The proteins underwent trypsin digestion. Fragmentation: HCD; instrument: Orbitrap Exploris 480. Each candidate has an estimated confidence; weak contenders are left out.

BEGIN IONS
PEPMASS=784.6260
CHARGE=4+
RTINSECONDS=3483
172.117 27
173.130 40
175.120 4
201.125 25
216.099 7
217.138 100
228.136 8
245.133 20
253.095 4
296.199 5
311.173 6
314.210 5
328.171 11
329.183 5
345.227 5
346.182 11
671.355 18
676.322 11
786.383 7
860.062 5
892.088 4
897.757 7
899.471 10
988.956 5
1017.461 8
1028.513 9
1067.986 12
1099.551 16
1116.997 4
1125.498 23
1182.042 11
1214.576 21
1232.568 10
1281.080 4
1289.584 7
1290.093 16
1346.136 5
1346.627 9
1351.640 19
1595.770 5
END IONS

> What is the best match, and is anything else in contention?
MITVLNTIDTGHEDMIHDAELDYYGLR
Probability correct: 0.99
Next best: -

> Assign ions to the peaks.
y1 175.120
y3 345.227
y5 671.355
y6 786.383
y7 899.471
y8 1028.513
y9 1099.551
y10 1214.576
y11 1351.640
y11²⁺ 676.322
y13 1595.770
y16²⁺ 988.956
y17²⁺ 1017.461
y18²⁺ 1067.986
y19²⁺ 1125.498
y20²⁺ 1182.042
y21²⁺ 1232.568
y22²⁺ 1289.584
y22³⁺ 860.062
y23²⁺ 1346.136
y23³⁺ 897.757
b2 245.133
b3 346.182
y19-NH3²⁺ 1116.997
y22-NH3²⁺ 1281.080
b3-H2O 328.171
a2 217.138
internal TV-CO 173.130
internal TV 201.125
internal NT 216.099
internal LN 228.136
internal HD 253.095
internal ITV-H2O 296.199
internal LNT-H2O 311.173
internal ITV 314.210
internal LNT 329.183
y22²⁺ iso1 1290.093
y23²⁺ iso1 1346.627

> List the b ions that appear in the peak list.
b2 and b3.

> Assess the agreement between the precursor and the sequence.
The expected m/z is 784.6245, making the error +1.9 ppm.